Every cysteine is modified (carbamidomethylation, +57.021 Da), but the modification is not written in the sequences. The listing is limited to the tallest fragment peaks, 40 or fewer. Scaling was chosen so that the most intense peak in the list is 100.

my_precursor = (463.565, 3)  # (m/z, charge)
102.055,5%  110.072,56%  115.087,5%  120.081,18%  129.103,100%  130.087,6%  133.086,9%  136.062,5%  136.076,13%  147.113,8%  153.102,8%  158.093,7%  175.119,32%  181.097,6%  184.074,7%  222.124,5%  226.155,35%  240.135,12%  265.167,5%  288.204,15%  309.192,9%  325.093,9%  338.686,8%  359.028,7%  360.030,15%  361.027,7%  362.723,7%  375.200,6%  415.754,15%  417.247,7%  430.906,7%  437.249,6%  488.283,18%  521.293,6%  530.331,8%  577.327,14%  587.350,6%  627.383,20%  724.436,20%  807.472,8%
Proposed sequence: HGS[Phospho]RGNLVLAER
Match confidence: 0.90
Formula: C54H94N21O20P | Monoisotopic mass: 1387.6722 Da | Explained intensity: 27% | Taxon: Neurospora crassa
Annotated peaks: 175.119 is y1; 375.200 is y3; 488.283 is y4; 587.350 is y5; 158.093 is y1-NH3; 577.327 is y11-H3PO4(2+); 430.906 is precursor-H3PO4(3+); 102.055 is imm E; 110.072 is imm H

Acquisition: The material is from Neurospora crassa. The proteins had been digested by trypsin. The mass spectrometer was Q Exactive.